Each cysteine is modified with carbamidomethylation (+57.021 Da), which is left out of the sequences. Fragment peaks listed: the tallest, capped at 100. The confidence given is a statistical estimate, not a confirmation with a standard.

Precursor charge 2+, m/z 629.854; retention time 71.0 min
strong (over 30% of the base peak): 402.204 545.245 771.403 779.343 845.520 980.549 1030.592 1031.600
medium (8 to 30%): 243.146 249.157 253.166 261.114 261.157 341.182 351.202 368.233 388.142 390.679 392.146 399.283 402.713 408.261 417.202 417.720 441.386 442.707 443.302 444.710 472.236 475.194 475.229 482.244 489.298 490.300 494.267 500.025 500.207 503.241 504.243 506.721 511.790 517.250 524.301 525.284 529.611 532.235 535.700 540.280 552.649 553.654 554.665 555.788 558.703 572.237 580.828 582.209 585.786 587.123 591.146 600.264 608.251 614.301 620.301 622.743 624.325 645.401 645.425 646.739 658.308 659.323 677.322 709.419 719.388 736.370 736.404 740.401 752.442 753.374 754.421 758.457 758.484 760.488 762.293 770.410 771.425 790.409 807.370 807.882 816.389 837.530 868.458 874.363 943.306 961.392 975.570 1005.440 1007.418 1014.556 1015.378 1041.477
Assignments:
y4: 489.298
y5 +R: 645.401
y6 +L: 758.484
y7 +S: 845.520
y9 +GQ: 1030.592
b6: 614.301
b7 +R: 770.410
b9 +PL: 980.549
y2-H2O: 261.157
b7-NH3: 753.374
b10-NH3^2+: 555.788
y9 isotope: 1031.600
Possible sequences:
* DIGQSLRPLFL	very strong
Mods: none
Elemental formula: C58H95N15O16
Calculated monoisotopic mass: 1257.7081 Da
Matched intensity: 23%
Bonds covered: 6 of 10
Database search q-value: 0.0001
Cleavage: one end was not made by the enzyme

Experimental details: The sample: organism: Macaca fascicularis; material: sperm. Protease: trypsin. The peptides were measured on timsTOF Pro.